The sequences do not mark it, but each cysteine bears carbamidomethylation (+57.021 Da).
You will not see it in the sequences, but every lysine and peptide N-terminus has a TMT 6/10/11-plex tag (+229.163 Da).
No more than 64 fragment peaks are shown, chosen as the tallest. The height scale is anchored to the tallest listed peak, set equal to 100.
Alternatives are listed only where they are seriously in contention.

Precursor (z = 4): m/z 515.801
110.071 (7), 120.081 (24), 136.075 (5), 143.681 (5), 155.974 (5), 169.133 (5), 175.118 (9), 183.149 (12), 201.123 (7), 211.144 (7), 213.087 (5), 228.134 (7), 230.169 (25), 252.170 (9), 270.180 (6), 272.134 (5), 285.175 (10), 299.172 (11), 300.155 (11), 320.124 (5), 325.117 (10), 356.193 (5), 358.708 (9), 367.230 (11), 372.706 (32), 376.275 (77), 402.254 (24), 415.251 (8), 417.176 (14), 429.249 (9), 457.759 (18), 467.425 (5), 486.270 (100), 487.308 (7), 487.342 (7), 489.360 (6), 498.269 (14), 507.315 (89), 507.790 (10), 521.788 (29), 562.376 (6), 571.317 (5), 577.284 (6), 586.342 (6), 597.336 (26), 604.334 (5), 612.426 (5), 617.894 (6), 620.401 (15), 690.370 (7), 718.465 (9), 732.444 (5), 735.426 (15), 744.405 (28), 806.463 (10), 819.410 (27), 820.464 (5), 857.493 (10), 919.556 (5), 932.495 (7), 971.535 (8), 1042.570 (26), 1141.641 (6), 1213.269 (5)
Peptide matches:
  HMVFLGGAVLADIMK | 0.99
Modified residues: only the fixed ones
Chemical formula: C89[13C]8H160N20[15N]2O22S2
Calculated mass: 2059.1728 Da
Cleavages seen: 14 of 14
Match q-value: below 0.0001
Protein match: Actin-related protein 2 (Actr2, P61161)
Protein positions: 352-366
Neutral mass: 2059.175 Da
Residues whose order the peaks leave open: none
What each peak is:
110.071 7 Imm-H
120.081 24 Imm-F
136.075 5 none
143.681 5 none
155.974 5 none
169.133 5 none
175.118 9 none
183.149 12 none
201.123 7 none
211.144 7 none
213.087 5 none
228.134 7 int(LGG)
230.169 25 cleaved tag
252.170 9 none
270.180 6 none
272.134 5 none
285.175 10 none
299.172 11 b3^2
300.155 11 int(LAD)
320.124 5 none
325.117 10 none
356.193 5 none
358.708 9 none
367.230 11 b1
372.706 32 b4^2
376.275 77 y1
402.254 24 none
415.251 8 none
417.176 14 none
429.249 9 b5^2
457.759 18 b6^2
467.425 5 none
486.270 100 b7^2
487.308 7 none
487.342 7 none
489.360 6 none
498.269 14 b2
507.315 89 y2
507.790 10 none
521.788 29 b8^2
562.376 6 none
571.317 5 b9^2
577.284 6 none
586.342 6 none
597.336 26 b3
604.334 5 none
612.426 5 none
617.894 6 none
620.401 15 y3
690.370 7 none
718.465 9 none
732.444 5 none
735.426 15 y4
744.405 28 b4
806.463 10 y5
819.410 27 none
820.464 5 none
857.493 10 b5
919.556 5 y6
932.495 7 none
971.535 8 b7
1042.570 26 b8
1141.641 6 b9
1213.269 5 none

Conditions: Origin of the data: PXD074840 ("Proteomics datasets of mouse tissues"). The analysed material came from Mus musculus. Sample conditions: strain: C57BL/6N; sex: male and female mixed in TMT set. The digestion used trypsin. The mass spectrometer used was Orbitrap Exploris 240, with HCD as the fragmentation method.